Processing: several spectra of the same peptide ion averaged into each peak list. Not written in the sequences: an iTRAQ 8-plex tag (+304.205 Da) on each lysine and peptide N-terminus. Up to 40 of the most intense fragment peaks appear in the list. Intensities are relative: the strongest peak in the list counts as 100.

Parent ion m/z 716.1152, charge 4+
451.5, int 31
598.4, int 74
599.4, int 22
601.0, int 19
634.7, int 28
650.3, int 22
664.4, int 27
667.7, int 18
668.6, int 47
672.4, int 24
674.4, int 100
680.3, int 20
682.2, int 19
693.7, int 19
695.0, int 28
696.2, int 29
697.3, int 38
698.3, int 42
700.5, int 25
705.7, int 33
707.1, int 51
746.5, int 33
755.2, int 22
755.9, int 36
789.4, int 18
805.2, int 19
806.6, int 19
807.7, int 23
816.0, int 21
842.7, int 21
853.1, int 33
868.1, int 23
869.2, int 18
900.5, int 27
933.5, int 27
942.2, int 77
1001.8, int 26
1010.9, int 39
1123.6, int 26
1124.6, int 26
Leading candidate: FESDETNGTAHFLEHMIFK
Est. probability: 98%
Other candidates: nothing close
Elemental formula: C115[13C]14H193N31[15N]2O38S
Explained intensity: 42%
Backbone bonds with an ion: 7 of 18
Fragment annotation: b15^3 = 674.4; b14^2 = 942.2; y2 = 598.4; b3 = 668.6; b15^2 = 1010.9; y1 = 451.5; b9-18^2 = 634.7; b15-18^2 = 1001.8; y12^2 = 868.1; y2 iso1 = 599.4; y4 = 842.7; y3-18 = 693.7; y10^2 = 789.4

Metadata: The specimen is from Arabidopsis thaliana. The method of fragmentation was CID. Low-resolution MS/MS; allow 0.5 m/z on fragment masses.